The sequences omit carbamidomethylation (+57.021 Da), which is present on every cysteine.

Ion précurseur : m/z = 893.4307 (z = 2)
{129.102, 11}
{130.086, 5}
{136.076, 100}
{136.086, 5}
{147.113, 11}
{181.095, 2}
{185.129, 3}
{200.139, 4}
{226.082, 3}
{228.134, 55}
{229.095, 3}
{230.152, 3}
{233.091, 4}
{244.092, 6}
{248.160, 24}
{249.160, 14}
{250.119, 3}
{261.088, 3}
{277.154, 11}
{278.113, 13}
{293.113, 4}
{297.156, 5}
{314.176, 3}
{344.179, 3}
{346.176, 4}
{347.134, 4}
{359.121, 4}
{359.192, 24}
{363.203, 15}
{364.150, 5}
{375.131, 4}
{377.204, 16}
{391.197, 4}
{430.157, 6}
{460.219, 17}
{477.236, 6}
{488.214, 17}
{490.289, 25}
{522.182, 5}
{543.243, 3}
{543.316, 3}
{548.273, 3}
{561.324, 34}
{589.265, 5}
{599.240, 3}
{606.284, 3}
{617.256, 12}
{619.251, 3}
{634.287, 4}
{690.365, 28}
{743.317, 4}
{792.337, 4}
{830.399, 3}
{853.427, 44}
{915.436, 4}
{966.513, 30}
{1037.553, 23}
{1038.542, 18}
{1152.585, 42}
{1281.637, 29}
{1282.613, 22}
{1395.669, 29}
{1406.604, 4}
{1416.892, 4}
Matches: {"GGLYNEDALYEALETK": "confident"}
PTMs: none
Formula: C79H120N18O29
Calculated monoisotopic mass: 1784.8469 Da
Backbone bonds with an ion: 13 of 15
Observed mass: 1784.847 Da
Residues the ladder does not order: G1-L3
Labelled peaks: [(129.102, "y1-H2O"), (130.086, "y1-NH3"), (136.076, "immonium Y"), (147.113, "y1"), (185.129, "internal AL"), (200.139, "a3"), (226.082, "internal NE-H2O"), (228.134, "b3"), (230.152, "y2-H2O"), (244.092, "internal NE"), (248.160, "y2"), (249.160, "internal LY-CO"), (250.119, "internal YN-CO"), (277.154, "internal LY"), (278.113, "internal YN"), (293.113, "internal YE"), (344.179, "internal LET"), (359.121, "internal NED"), (359.192, "y3-H2O"), (363.203, "a4"), (364.150, "internal YEA"), (377.204, "y3"), (391.197, "b4"), (430.157, "internal NEDA"), (477.236, "internal ALYE"), (488.214, "b5-NH3"), (490.289, "y4"), (522.182, "internal YNED"), (543.316, "y5-H2O"), (561.324, "y5"), (606.284, "a6"), (617.256, "b6-NH3"), (634.287, "b6"), (690.365, "y6"), (853.427, "y7"), (966.513, "y8"), (1037.553, "y9"), (1152.585, "y10"), (1281.637, "y11"), (1395.669, "y12")]

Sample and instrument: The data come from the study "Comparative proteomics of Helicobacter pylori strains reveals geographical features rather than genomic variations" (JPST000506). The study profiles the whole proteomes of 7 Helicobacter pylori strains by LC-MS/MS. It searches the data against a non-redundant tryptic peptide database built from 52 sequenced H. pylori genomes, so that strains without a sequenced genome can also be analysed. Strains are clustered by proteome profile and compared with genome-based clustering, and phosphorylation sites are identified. The protease here was trypsin.